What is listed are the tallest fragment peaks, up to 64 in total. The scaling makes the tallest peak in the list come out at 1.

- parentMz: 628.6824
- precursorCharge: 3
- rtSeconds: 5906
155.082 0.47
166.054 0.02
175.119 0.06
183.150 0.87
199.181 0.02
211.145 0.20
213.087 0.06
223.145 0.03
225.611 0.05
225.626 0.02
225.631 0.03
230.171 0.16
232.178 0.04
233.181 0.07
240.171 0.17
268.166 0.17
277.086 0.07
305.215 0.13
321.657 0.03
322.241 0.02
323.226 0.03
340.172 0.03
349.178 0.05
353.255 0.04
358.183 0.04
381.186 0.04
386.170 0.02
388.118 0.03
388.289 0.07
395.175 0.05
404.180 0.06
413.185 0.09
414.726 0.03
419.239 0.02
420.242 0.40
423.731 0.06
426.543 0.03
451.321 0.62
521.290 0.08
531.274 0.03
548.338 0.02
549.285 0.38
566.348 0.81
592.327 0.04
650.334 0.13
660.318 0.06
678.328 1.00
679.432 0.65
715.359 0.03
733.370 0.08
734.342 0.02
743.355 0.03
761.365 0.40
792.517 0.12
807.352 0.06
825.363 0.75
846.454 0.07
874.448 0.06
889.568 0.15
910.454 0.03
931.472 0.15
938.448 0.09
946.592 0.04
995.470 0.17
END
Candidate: (+304.21)-DEEM(+15.99)IGPIIDK(+304.21) (confident)
Elemental formula: C70[13C]14H140N14[15N]4O27S; Monoisotopic mass: 1883.0207 Da; Matched intensity: 82%; Bonds covered: 10 of 10; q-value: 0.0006; Observed mass: 1883.025 Da
Peaks accounted for: {"GP internal": 155.082, "PI-CO internal": 183.150, "PI internal": 211.145, "IGP internal": 268.166, "EM(+15.99) internal": 277.086, "cleaved tag": 305.215, "b1": 420.242, "y1": 451.321, "a2": 521.290, "b2-H2O": 531.274, "y2-H2O": 548.338, "b2": 549.285, "y2": 566.348, "a3": 650.334, "b3-H2O": 660.318, "b3": 678.328, "y3": 679.432, "b4-CH4SO": 761.365, "y4": 792.517, "b4-H2O": 807.352, "b4": 825.363, "b5-CH4SO": 874.448, "y5": 889.568, "a5": 910.454, "b6-CH4SO": 931.472, "b5": 938.448, "y6": 946.592, "b6": 995.470}

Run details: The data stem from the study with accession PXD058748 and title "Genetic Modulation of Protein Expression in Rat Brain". Organism(s): Rattus norvegicus. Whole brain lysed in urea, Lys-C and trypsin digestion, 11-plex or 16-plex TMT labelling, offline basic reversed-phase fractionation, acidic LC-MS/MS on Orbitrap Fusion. The sample was digested using trypsin. Mass spectrometer Orbitrap Fusion, fragmentation HCD.